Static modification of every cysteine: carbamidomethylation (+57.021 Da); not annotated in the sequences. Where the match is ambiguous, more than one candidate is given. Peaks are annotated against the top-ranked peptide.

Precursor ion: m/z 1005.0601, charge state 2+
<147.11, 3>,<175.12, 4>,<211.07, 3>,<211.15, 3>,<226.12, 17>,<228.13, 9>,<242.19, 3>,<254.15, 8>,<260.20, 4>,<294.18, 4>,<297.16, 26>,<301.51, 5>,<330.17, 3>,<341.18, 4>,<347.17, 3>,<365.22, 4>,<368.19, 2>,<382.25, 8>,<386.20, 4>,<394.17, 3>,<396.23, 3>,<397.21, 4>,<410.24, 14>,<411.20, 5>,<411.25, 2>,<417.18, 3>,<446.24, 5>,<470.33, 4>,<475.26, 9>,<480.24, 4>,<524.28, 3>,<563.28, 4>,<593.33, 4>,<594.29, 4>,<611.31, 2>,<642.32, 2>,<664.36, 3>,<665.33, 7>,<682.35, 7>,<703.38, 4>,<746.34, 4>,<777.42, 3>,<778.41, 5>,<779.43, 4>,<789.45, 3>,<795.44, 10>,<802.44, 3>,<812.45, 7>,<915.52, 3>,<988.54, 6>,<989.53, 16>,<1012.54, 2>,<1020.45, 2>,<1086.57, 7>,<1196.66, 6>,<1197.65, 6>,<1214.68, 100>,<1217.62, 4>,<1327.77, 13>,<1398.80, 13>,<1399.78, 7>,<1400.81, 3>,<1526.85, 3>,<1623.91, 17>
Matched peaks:
* 147.11 = y1
* 475.26 = y4
* 703.38 = y6
* 802.44 = y7
* 915.52 = y8
* 1214.68 = y11
* 1327.77 = y12
* 1398.80 = y13
* 1526.85 = y14
* 1623.91 = y15
* 812.45 = y15(2+)
* 386.20 = b4
* 611.31 = b6
* 682.35 = b7
* 795.44 = b8
* 1196.66 = y11-H2O
* 1197.65 = y11-NH3
* 254.15 = b3-H2O
* 368.19 = b4-H2O
* 594.29 = b6-NH3
* 665.33 = b7-NH3
* 777.42 = b8-H2O
* 778.41 = b8-NH3
* 211.15 = internal-IP
* 226.12 = internal-PQ
* 228.13 = internal-LN
* 297.16 = internal-PQA
* 410.24 = internal-PQAI
* 411.20 = internal-NPQA
Best hit: GTLNPQAIPTTIVLDRDGK
Conf.: 99%
Explained intensity: 68% | Backbone bonds with an ion: 10 of 18

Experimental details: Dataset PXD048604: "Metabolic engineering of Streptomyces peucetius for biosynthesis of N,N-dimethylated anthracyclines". Taxon: Streptomyces peucetius subsp. caesius. Proteins were digested with trypsin. Data were collected with HCD fragmentation on Q Exactive HF.